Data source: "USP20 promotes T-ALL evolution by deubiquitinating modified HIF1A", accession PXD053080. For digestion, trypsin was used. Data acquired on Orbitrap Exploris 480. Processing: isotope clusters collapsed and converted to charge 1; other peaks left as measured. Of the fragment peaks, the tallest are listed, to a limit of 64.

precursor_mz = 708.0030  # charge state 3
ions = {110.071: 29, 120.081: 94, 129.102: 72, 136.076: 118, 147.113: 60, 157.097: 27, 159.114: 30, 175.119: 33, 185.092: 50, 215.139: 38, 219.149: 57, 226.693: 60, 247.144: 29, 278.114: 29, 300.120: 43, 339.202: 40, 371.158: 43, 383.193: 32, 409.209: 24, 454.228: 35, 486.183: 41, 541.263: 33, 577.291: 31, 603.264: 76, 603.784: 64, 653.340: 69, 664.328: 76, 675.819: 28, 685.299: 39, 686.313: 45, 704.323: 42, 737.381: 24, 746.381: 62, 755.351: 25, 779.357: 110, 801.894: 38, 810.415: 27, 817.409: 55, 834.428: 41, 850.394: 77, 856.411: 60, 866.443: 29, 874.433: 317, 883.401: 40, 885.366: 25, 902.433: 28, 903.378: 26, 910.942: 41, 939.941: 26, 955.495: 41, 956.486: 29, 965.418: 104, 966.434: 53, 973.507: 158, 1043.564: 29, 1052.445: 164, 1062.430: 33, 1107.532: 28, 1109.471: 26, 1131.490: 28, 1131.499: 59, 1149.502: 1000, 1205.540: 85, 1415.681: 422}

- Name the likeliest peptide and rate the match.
  1) DPLGASYLGVPSDADSSAASNK | very high

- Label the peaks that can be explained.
  y1-H2O = 129.102 | Y immonium = 136.076 | y1 = 147.113 | int. GV = 157.097 | a2 = 185.092 | int. PSD = 300.120 | int. PLGA = 339.202 | int. PSDA = 371.158 | b4 = 383.193 | b5 = 454.228 | int. PSDAD = 486.183 | b6 = 541.263 | y6 = 577.291 | y7 = 664.328 | b7-H2O = 686.313 | b7 = 704.323 | y8 = 779.357 | b8 = 817.409 | y9 = 850.394 | b9-H2O = 856.411 | b9 = 874.433 | b10-H2O = 955.495 | y10 = 965.418 | b10 = 973.507 | y11 = 1052.445 | y12-H2O = 1131.490 | y12 = 1149.502

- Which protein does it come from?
  E3 ubiquitin-protein ligase HERC2 (HERC2, O95714), residues 3345 to 3366.

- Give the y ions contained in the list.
  y1, y6, y7, y8, y9, y10, y11 and y12.